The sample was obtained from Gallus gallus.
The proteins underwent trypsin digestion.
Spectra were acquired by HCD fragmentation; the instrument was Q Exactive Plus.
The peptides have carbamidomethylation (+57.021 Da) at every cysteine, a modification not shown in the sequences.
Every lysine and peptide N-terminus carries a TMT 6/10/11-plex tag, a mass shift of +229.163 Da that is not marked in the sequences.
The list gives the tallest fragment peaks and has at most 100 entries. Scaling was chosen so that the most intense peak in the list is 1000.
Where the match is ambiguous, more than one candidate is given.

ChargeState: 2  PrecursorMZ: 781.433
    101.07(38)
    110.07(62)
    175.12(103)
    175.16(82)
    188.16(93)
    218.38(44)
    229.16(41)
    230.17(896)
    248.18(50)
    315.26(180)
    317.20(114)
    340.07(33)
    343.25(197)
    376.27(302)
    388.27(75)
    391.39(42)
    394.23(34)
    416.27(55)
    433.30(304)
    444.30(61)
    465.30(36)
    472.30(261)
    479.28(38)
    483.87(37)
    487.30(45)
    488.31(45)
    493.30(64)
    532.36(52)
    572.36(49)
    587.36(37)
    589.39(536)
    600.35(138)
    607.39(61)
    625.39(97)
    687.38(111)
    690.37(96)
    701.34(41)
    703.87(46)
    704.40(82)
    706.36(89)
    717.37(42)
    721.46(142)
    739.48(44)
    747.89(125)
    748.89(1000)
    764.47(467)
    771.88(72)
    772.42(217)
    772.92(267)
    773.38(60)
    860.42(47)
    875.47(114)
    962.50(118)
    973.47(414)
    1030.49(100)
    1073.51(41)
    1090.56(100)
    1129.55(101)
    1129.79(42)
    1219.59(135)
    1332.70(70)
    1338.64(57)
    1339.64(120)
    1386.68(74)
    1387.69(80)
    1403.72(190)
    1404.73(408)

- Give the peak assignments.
  imm(Q) 101.07
intact tag 230.17
a1 315.26
b1 343.25
y1 376.27
y2-NH3 416.27
y2 433.30
a2 444.30
b2 472.30
y3 532.36
a3 572.36
y4 589.39
b3 600.35
b4 687.38
y5 704.40
parent-H2O^2+ 772.42
parent-NH3^2+ 772.92
y7 875.47
y8 962.50
b7 973.47
b8 1030.49
y9 1090.56
b9 1129.55
y10 1219.59

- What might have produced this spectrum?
  LEQSGNDGVGK
Assignment confidence: 99%

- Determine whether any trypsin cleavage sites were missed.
  Missed cleavages: none.

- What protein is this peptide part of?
  Exocyst complex component Sec6 (EXOC3L, A0A8V0YLK4), residues 116 to 126.

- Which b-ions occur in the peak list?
  b1, b2, b3, b4, b7, b8 and b9.

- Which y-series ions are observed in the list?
  y1, y2, y3, y4, y5, y7, y8, y9 and y10.